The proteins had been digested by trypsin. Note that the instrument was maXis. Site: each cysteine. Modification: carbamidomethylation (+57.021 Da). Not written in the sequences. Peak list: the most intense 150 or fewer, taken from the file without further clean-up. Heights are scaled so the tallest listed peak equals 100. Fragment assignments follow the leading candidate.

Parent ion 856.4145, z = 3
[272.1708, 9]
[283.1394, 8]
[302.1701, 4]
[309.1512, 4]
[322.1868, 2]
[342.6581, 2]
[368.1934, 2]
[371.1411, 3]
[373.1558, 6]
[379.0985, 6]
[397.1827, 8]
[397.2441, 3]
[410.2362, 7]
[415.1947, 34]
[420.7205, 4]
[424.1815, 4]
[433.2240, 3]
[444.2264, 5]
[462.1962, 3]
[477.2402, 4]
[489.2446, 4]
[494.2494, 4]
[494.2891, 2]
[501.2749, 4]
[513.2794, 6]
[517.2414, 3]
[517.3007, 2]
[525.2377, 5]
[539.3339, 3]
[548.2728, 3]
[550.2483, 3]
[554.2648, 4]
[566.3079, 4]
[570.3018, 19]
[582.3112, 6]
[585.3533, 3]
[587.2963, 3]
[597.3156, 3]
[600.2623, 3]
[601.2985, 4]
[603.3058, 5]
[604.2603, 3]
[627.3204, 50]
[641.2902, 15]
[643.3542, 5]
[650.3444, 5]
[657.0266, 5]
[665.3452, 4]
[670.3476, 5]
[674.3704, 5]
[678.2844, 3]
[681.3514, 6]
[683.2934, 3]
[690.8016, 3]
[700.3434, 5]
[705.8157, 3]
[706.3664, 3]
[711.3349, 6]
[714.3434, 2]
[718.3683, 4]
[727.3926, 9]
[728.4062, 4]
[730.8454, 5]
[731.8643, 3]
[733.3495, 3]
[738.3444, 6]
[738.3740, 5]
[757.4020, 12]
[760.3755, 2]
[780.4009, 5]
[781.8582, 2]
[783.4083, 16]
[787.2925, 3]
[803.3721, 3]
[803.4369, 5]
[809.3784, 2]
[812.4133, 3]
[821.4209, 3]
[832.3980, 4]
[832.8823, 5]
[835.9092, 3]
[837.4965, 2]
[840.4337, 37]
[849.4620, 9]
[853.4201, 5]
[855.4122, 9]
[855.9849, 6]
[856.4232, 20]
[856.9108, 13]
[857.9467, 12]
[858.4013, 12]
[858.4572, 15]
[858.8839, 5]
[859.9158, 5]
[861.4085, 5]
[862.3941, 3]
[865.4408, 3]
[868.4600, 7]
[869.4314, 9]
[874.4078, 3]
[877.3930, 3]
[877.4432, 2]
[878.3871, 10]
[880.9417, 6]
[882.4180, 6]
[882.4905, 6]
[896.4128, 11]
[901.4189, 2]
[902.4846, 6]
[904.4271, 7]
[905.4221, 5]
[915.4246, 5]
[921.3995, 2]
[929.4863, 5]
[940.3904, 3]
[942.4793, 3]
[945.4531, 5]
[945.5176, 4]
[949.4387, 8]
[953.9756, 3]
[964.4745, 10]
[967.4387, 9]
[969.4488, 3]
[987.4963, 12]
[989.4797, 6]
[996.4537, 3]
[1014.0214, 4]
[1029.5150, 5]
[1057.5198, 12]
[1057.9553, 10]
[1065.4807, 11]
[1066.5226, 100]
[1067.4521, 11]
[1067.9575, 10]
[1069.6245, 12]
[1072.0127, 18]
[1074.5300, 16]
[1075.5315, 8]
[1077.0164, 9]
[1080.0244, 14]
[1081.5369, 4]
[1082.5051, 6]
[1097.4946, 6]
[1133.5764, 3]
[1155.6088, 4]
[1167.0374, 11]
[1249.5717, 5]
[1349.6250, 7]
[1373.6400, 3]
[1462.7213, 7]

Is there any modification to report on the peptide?
Modifications to report: none.

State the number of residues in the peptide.
27 residues.

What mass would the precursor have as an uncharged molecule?
2566.222 Da, the result of (m/z minus 1.00728) times 3.

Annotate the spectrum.
272.1708 (y2 +PR) | 513.2794 (y5 +PGS) | 570.3018 (y6 +G) | 627.3204 (y7 +G) | 783.4083 (y9 +GV) | 840.4337 (y10 +G) | 420.7205 (y10^2) | 987.4963 (y11 +F) | 494.2494 (y11^2) | 1074.5300 (y12 +S) | 1077.0164 (y23^2) | 415.1947 (b4) | 641.2902 (b6 +PE) | 738.3444 (b7 +P) | 809.3784 (b8 +A) | 896.4128 (b9 +S) | 967.4387 (b10 +A) | 1249.5717 (b13 +PAN) | 1057.5198 (y12-17) | 397.1827 (b4-18) | 878.3871 (b9-18) | 949.4387 (b10-18) | 283.1394 (int(PAN)) | 1075.5315 (y12 13C)

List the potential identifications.
AQNTPEPASAPANMLSFGGVGGPGSPR [0.99]

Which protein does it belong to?
AT-hook motif nuclear-localized protein 13 (AHL13, Q940I0), residues 352 to 378 (other genes whose proteins hold it: 2).

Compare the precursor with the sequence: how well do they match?
The m/z calculates to 856.4151, so the error is -0.7 ppm.